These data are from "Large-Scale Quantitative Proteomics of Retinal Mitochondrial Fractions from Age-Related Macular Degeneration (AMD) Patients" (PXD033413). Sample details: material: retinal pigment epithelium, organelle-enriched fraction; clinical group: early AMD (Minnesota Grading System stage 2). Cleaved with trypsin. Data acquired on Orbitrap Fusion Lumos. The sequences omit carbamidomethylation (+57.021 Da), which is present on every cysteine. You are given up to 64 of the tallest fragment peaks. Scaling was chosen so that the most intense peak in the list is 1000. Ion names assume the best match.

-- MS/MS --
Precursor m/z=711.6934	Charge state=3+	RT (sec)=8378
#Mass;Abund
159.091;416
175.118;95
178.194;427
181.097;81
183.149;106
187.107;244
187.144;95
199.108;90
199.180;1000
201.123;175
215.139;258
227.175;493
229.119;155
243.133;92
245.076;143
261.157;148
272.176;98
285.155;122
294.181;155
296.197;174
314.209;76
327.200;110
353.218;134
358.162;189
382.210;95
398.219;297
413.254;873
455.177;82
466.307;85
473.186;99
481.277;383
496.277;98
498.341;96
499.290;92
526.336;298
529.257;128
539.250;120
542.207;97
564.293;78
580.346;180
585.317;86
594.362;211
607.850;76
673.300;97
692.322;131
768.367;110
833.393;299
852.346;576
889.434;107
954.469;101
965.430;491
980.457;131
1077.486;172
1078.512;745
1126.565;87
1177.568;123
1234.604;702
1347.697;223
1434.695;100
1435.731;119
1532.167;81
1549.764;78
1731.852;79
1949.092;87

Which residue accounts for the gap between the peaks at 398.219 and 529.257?
They sit 131.038 apart, and that matches methionine (M) (residue mass 131.040).

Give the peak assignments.
y2 261.16
y3 398.22
y4 529.26
y5 692.32
y6 852.35
y7 965.43
y8 1078.51
y9 1177.57
y10 1234.60
y11 1347.70
y12 1434.70
y13 1549.76
y15²⁺ 889.43
b2 227.18
b7-H2O 768.37
a2 199.18
internal SL 201.12
internal LE-CO 215.14
internal DL 229.12
internal LE 243.13
internal ED 245.08
internal LED 358.16
internal EDLD 473.19

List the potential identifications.
  ILEDLDSLGVLICYMHNK | 0.99

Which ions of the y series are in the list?
y2, y3, y4, y5, y6, y7, y8, y9, y10, y11, y12, y13 and y15.